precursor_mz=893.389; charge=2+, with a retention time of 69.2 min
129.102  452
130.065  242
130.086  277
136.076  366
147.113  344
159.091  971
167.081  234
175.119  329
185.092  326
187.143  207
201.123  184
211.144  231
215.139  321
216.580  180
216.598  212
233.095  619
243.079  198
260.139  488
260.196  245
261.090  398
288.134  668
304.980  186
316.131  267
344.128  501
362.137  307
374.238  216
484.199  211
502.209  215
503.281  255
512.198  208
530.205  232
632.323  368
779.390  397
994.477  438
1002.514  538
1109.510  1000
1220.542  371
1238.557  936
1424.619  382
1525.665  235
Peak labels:
147.11: y1 +K
260.20: y2 +L
374.24: y3 +N
503.28: y4 +E
632.32: y5 +E
779.39: y6 +F
994.48: y8 +TN
1109.51: y9 +D
1238.56: y10 +E
1424.62: y11 +W
1525.67: y12 +T
261.09: b2 +EM
362.14: b3 +T
129.10: y1-H2O
130.09: y1-NH3
1220.54: y10-H2O
243.08: b2-H2O
344.13: b3-H2O
530.21: b4-H2O
233.10: a2
260.14: int TW-CO
288.13: int TW
316.13: int WE
159.09: imm W
Potential peptides:
  EMTWEDTNFEENLK (0.99)
Modifications: none | Calculated mass: 1784.7563 Da | Explained intensity: 72% | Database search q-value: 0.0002 | Measured neutral mass: 1784.763 Da | Order not shown by the fragments: E1-M2, T7-N8

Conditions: Cleavage enzyme: trypsin. Instrument: Q Exactive HF-X, HCD.